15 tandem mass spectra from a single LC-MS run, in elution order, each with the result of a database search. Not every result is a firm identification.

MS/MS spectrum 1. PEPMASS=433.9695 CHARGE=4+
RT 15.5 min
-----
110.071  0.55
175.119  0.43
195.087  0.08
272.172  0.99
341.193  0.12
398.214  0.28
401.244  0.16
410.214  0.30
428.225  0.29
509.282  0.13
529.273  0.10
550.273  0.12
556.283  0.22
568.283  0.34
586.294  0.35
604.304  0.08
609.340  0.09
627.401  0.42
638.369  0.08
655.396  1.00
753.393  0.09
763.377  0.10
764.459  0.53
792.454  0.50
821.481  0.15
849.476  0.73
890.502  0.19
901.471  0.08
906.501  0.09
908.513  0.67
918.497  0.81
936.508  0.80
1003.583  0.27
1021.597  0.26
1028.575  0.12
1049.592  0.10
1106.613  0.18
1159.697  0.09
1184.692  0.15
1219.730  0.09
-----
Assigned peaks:
mz,ion
110.071,immonium H
175.119,y_1
195.087,int. GH
272.172,y_2
341.193,y_3-H3PO4
428.225,y_4-H3PO4
529.273,y_5-H3PO4
586.294,y_6-H3PO4
627.401,a_3
638.369,b_3-NH3
655.396,b_3
764.459,a_4
792.454,b_4
821.481,a_5
849.476,b_5
908.513,a_6
918.497,b_6-H2O
936.508,b_6
1021.597,a_7
1049.592,b_7
1106.613,b_8
Sequence: [TMTpro]-RGHHGSLGTSS[Phospho]PR (strong)
Formula: C62[13C]7H115N24[15N]2O24P
Precursor mass error: -0.1 ppm
Share of listed intensity explained: 75%
Backbone bonds with an ion: 8 of 12

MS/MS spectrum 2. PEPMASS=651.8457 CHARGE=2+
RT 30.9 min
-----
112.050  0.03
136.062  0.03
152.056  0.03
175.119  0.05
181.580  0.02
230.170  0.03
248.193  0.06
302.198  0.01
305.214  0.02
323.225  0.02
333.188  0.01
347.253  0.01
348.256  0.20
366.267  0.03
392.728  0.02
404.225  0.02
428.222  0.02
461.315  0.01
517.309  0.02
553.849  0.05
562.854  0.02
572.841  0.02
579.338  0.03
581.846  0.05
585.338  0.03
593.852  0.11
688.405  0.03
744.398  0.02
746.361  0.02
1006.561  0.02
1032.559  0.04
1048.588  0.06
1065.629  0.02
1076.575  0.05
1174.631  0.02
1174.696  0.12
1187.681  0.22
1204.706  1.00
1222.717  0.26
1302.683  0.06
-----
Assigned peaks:
mz,ion
175.119,y_1
305.214,tag ion
333.188,y_3
404.225,y_4
461.315,b_1
517.309,y_5
688.405,b_4-H3PO4
744.398,y_8-H3PO4
1302.683,prec
Sequence: [TMTpro]-RASS[Phospho]IAASR (weak); or [TMTpro]-RAS[Phospho]SIAASR (very weak)

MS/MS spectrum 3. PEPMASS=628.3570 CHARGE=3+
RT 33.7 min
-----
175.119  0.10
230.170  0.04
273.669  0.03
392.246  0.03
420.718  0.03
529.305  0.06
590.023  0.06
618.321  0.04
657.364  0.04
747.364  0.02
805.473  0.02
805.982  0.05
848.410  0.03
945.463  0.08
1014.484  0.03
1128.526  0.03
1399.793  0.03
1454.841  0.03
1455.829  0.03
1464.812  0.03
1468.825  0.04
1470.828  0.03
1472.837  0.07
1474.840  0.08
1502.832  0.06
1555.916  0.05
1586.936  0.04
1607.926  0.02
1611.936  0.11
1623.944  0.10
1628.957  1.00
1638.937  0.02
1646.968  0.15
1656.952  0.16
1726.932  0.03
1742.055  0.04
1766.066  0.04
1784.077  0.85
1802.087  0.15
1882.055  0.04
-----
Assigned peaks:
mz,ion
175.119,y_1
805.982,b_6-H3PO4++
1128.526,y_6-H2O
Sequence: [TMTpro]-K[TMTpro]ES[Phospho]QK[TMTpro]DR (weak)

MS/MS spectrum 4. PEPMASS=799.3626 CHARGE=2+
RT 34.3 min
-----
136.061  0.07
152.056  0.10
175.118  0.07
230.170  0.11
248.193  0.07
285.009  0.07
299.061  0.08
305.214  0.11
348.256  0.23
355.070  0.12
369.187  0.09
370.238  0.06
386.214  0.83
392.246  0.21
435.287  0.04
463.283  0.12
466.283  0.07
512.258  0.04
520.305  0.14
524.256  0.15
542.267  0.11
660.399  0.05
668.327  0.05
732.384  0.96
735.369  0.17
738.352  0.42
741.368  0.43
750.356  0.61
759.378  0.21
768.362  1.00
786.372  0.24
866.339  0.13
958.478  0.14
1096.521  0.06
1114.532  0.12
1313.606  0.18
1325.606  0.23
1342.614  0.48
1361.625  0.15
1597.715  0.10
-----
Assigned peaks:
mz,ion
175.118,y_1
305.214,tag ion
369.187,y_4-NH3
386.214,y_4
392.246,b_1
435.287,a_2
463.283,b_2
520.305,b_3
542.267,y_6-H3PO4
732.384,b_5
768.362,y_8-H3PO4
866.339,y_8
958.478,b_7
1114.532,b_9-H3PO4
1597.715,prec
Sequence: [TMTpro]-SAGPDPESS[Phospho]PGGR (strong); or [TMTpro]-SAGPDPES[Phospho]SPGGR (very weak)
Formula: C56[13C]7H102N17[15N]2O27P
Precursor mass error: +0.0 ppm
Share of listed intensity explained: 48%
Backbone bonds with an ion: 7 of 12

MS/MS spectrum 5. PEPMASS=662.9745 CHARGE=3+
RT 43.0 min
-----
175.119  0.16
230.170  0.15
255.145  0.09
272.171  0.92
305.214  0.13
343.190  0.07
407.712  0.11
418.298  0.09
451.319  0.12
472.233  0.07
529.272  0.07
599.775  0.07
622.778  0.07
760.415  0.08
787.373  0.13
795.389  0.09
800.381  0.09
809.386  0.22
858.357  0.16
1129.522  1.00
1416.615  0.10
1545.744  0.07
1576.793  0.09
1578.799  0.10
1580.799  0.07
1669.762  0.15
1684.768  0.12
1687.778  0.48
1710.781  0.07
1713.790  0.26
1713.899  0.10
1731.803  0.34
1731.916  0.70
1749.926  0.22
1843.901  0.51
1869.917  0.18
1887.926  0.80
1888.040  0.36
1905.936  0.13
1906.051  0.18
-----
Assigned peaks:
mz,ion
175.119,y_1
255.145,y_2-NH3
272.171,y_2
305.214,tag ion
343.190,y_5++
407.712,y_6++
418.298,b_1
472.233,y_7++
529.272,y_4
622.778,y_10++
760.415,b_5-H3PO4
809.386,b_12-H3PO4++
1129.522,y_9
Sequence: [TMTpro]-LGTS[Phospho]DGEEERQEPR (moderate); or [TMTpro]-LGT[Phospho]SDGEEERQEPR (very weak)

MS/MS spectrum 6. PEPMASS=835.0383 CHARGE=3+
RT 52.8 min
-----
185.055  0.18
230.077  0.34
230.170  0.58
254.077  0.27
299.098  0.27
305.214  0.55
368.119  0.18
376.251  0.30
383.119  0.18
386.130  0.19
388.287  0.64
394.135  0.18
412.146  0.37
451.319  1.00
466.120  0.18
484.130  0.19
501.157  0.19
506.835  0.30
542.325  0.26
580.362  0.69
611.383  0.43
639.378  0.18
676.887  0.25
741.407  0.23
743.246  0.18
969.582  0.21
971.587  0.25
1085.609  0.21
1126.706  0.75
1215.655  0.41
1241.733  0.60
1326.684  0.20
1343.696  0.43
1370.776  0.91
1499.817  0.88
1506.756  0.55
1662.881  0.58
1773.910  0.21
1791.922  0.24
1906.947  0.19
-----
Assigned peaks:
mz,ion
230.077,int. DN
305.214,tag ion
412.146,b_4-H3PO4
451.319,y_1
506.835,y_3++
580.362,y_2
676.887,y_6-H2O++
741.407,y_7-H2O++
743.246,b_7-H3PO4
1126.706,y_4
1241.733,y_5
1370.776,y_6
1499.817,y_7
1662.881,y_8
1773.910,y_9-H2O
1791.922,y_9
1906.947,y_10
Sequence: [Acetyl]-ADNS[Phospho]SDEYEEDNK[TMTpro]EK[TMTpro] (moderate); or [Acetyl]-ADNSS[Phospho]DEYEEDNK[TMTpro]EK[TMTpro] (very weak)

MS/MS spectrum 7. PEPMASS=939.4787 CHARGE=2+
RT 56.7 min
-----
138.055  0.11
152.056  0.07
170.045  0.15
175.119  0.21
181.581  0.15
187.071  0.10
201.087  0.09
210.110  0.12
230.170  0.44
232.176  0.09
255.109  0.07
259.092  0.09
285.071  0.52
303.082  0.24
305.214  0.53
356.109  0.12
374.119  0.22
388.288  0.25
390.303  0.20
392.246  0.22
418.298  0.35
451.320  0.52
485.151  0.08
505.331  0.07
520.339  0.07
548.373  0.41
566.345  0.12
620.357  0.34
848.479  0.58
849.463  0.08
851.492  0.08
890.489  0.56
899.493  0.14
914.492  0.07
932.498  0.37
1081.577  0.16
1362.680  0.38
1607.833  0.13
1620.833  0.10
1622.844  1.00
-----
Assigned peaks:
mz,ion
305.214,tag ion
392.246,b_1
451.320,y_1
505.331,b_2
566.345,y_2
620.357,b_3
848.479,y_6
849.463,b_5
890.489,prec-H3PO4++
932.498,b_6-H3PO4
Sequence: [TMTpro]-SIDTQT[Phospho]PGGADK[TMTpro] (strong)
Formula: C64[13C]14H131N16[15N]4O30P
Precursor mass error: -0.0 ppm
Share of listed intensity explained: 35%
Backbone bonds with an ion: 7 of 11

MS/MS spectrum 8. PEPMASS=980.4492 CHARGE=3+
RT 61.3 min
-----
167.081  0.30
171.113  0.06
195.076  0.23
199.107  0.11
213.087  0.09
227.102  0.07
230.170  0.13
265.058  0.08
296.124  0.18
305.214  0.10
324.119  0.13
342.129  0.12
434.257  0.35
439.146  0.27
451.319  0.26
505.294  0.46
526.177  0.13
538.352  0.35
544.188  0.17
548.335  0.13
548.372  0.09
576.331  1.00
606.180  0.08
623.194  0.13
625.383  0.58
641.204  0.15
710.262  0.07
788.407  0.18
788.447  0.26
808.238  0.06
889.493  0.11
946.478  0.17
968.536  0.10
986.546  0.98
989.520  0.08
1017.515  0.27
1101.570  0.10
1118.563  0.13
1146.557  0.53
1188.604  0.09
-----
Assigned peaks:
mz,ion
171.113,int. PT-CO
199.107,int. PT
213.087,int. PD
227.102,int. EP
265.058,int. PS[Phospho]
305.214,tag ion
324.119,int. PED-H2O
342.129,int. PED
434.257,b_1
451.319,y_1
505.294,b_2
538.352,y_2
544.188,int. PEDSD
548.335,a_3
576.331,b_3
606.180,int. PS[Phospho]PED
625.383,y_3
788.407,b_5
788.447,y_4
889.493,y_5
946.478,b_7
968.536,y_6-H2O
986.546,y_6
989.520,a_8
1017.515,b_8
1101.570,y_7
1118.563,a_9
1146.557,b_9
1188.604,y_8
Sequence: [TMTpro]-EAAPDTGAEPS[Phospho]PEDSDPTYSSK[TMTpro] (strong)
Formula: C109[13C]14H190N25[15N]4O51P
Precursor mass error: +0.1 ppm
Share of listed intensity explained: 80%
Backbone bonds with an ion: 15 of 21

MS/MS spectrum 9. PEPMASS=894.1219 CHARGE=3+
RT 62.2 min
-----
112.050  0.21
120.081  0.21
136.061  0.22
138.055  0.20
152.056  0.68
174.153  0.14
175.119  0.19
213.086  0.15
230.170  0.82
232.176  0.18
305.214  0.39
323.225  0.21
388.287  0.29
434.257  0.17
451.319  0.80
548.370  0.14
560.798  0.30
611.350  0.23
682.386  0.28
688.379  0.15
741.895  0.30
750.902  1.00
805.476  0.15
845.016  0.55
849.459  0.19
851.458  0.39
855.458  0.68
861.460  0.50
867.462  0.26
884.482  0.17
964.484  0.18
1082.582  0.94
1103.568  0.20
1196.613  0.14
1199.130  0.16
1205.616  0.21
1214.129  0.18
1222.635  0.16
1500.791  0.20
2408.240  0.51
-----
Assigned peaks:
mz,ion
305.214,tag ion
434.257,b_1
451.319,y_1
560.798,b_7++
611.350,y_2
682.386,y_3
750.902,b_11-H3PO4++
849.459,b_5
861.460,prec-H3PO4+++
867.462,y_5-NH3
884.482,y_5
964.484,b_6
1082.582,y_7
1103.568,b_7-NH3
1500.791,b_11-H3PO4
Sequence: [TMTpro]-ETQSVDRLPST[Phospho]PTTTAC[Carbamidomethyl]K[TMTpro] (moderate); or [TMTpro]-ETQSVDRLPS[Phospho]TPTTTAC[Carbamidomethyl]K[TMTpro] (very weak)

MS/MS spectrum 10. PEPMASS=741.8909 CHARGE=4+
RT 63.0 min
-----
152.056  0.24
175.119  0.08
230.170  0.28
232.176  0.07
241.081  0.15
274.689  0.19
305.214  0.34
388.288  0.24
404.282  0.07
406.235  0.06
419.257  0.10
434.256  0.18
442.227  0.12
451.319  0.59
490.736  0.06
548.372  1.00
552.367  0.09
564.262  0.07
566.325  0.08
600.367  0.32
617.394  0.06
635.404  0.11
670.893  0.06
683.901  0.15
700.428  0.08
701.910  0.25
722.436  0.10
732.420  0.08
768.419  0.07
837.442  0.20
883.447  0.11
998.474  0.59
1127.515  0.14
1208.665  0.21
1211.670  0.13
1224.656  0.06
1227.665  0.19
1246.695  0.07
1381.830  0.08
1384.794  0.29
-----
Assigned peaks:
mz,ion
305.214,tag ion
404.282,b_1
451.319,y_1
548.372,a_3
552.367,y_2
732.420,b_5-H2O
Sequence: [TMTpro]-VTASSAATSK[TMTpro]S[Phospho]PSMSTTETK[TMTpro] (very weak); or [TMTpro]-VTASS[Phospho]AATSK[TMTpro]SPSMSTTETK[TMTpro] (very weak); or [TMTpro]-VTAS[Phospho]SAATSK[TMTpro]SPSMSTTETK[TMTpro] (very weak); or [TMTpro]-VTASSAATSK[TMTpro]SPSMS[Phospho]TTETK[TMTpro] (very weak)

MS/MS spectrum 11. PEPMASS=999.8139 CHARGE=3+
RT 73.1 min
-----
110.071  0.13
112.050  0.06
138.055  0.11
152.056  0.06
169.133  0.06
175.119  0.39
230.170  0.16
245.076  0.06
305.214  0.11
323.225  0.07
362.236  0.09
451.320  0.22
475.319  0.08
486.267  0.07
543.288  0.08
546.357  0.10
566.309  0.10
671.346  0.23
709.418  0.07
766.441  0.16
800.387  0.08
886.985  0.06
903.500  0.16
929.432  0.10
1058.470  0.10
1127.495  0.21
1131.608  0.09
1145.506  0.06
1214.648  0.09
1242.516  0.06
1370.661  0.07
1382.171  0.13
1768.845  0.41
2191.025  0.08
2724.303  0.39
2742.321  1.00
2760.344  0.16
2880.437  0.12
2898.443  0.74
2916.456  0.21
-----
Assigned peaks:
mz,ion
110.071,immonium H
175.119,y_1
305.214,tag ion
362.236,b_1
475.319,b_2
486.267,y_4
543.288,y_5
546.357,b_3
566.309,b_8++
671.346,y_7
709.418,b_4
766.441,b_5
800.387,y_8
886.985,b_14++
903.500,b_6
929.432,y_9
1058.470,y_10
1127.495,y_11-H3PO4
1131.608,b_8
1214.648,b_9-H2O
1242.516,y_12-H3PO4
1768.845,y_17-H3PO4
2191.025,y_21-H3PO4
Sequence: [TMTpro]-GLAYGHIDTVVARDS[Phospho]EEEGAGPVDR (strong); or [TMTpro]-GLAYGHIDT[Phospho]VVARDSEEEGAGPVDR (very weak)
Formula: C118[13C]7H199N34[15N]2O47P
Precursor mass error: -0.1 ppm
Share of listed intensity explained: 45%
Backbone bonds with an ion: 15 of 24

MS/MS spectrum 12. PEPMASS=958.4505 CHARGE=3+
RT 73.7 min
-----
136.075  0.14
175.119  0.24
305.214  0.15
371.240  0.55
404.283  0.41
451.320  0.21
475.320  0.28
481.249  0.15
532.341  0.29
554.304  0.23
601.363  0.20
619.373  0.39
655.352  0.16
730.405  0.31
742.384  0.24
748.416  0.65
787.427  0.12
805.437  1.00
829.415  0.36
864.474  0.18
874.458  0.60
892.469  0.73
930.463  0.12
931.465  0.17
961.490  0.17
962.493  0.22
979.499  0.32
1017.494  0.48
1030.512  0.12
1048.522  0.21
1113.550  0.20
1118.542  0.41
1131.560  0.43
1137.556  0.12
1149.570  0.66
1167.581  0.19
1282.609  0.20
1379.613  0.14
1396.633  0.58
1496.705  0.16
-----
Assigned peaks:
mz,ion
136.075,immonium Y
175.119,y_1
305.214,tag ion
371.240,y_3
404.283,b_1
475.320,b_2
532.341,b_3
554.304,y_6-H3PO4
601.363,b_4-H2O
619.373,b_4
655.352,y_7-H3PO4
730.405,b_5-H2O
742.384,y_8-H3PO4
748.416,b_5
787.427,b_6-H2O
805.437,b_6
829.415,y_9-H3PO4
864.474,a_7
874.458,b_7-H2O
892.469,b_7
930.463,y_10-H3PO4
961.490,b_8-H2O
979.499,b_8
1017.494,y_11-H3PO4
1048.522,b_9-H2O
1118.542,y_12-H3PO4
1149.570,b_10-H2O
1167.581,b_10
1396.633,y_14-H3PO4
Sequence: [TMTpro]-VAGSEGSSSTLVDYTSTSSTGGS[Phospho]PVR (very strong)
Formula: C109[13C]7H191N30[15N]2O50P
Precursor mass error: -0.1 ppm
Share of listed intensity explained: 83%
Backbone bonds with an ion: 11 of 25

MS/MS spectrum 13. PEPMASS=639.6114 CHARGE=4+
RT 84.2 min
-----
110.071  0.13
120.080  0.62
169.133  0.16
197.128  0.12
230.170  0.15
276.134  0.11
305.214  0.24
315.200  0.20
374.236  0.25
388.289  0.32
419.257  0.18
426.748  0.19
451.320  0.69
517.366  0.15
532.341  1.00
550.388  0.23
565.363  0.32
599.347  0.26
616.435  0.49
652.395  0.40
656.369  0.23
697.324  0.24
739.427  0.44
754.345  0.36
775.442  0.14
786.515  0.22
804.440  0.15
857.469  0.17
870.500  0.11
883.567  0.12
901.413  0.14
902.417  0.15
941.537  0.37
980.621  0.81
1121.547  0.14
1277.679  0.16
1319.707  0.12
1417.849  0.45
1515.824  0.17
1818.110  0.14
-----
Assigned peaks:
mz,ion
110.071,immonium H
169.133,int. VP-CO
197.128,int. VP
305.214,tag ion
419.257,b_1
451.320,y_1
532.341,b_2
550.388,y_2
786.515,y_4
870.500,b_6
883.567,y_5
941.537,b_7
980.621,y_6
1319.707,y_9
1417.849,y_11-H3PO4
1515.824,y_11
Sequence: [TMTpro]-NLPPSGAVPVTGT[Phospho]PPHVVK[TMTpro] (moderate); or [TMTpro]-NLPPSGAVPVT[Phospho]GTPPHVVK[TMTpro] (very weak)

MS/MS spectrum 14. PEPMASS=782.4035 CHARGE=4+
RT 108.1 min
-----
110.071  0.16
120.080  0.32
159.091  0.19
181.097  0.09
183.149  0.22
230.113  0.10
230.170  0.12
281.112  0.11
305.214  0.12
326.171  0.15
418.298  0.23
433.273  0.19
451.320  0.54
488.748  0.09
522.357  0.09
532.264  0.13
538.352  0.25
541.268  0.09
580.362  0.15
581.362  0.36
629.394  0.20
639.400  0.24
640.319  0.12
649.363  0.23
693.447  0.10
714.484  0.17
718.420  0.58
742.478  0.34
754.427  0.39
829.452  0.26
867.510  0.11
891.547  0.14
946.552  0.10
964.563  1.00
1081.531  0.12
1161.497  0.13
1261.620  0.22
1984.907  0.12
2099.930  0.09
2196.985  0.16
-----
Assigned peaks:
mz,ion
120.080,immonium F
230.113,int. TQ
305.214,tag ion
326.171,int. PLD
433.273,b_1
451.320,y_1
538.352,y_2
639.400,y_3
649.363,b_3-H3PO4
754.427,y_4
867.510,y_5
946.552,y_6-H2O
964.563,y_6
1081.531,b_7-H3PO4
1161.497,b_7-H2O
Sequence: [TMTpro]-QFS[Phospho]PTM[Oxidation]SPTLSSITQGVPLDTSK[TMTpro] (strong)
Formula: C121[13C]14H223N28[15N]4O47PS
Precursor mass error: -0.1 ppm
Share of listed intensity explained: 47%
Backbone bonds with an ion: 7 of 22

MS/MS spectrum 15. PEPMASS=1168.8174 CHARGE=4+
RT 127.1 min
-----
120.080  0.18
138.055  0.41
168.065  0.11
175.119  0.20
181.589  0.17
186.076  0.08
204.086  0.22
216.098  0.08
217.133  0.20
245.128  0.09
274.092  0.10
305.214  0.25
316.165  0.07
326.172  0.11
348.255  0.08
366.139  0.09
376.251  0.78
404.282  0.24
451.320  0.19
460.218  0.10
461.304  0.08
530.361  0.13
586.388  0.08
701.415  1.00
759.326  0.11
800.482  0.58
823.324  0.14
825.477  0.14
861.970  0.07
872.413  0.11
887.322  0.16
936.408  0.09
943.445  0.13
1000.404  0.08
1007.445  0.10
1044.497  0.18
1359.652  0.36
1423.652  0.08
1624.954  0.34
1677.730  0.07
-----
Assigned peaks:
mz,ion
120.080,immonium F
175.119,y_1
216.098,int. SQ
217.133,int. PF-CO
245.128,int. PF
305.214,tag ion
316.165,int. PFA
326.172,int. PLD
348.255,a_1
376.251,b_1
460.218,int. PFSQ
530.361,int. PK[TMTpro]
586.388,b_3
701.415,b_4
800.482,b_5
823.324,y_7-CH4SO
861.970,b_10++
887.322,y_7
936.408,y_8-CH4SO
1000.404,y_8
1007.445,y_9-CH4SO
1423.652,y_13-CH4SO
1624.954,b_10-H3PO4
Sequence: [TMTpro]-APLDVPES[Phospho]PK[TMTpro]PFSQIQAVFAGSDDPFATALSM[Oxidation]SEM[Oxidation]DR (weak)

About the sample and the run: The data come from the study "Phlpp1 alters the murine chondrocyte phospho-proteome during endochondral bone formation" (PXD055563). Sample source (organism): Mus musculus. The sample: material: chondrocytes; extract: phosphopeptide enriched (Fe-NTA); fraction: 04. Proteins were cut into peptides with trypsin. The data come from Orbitrap Fusion Lumos.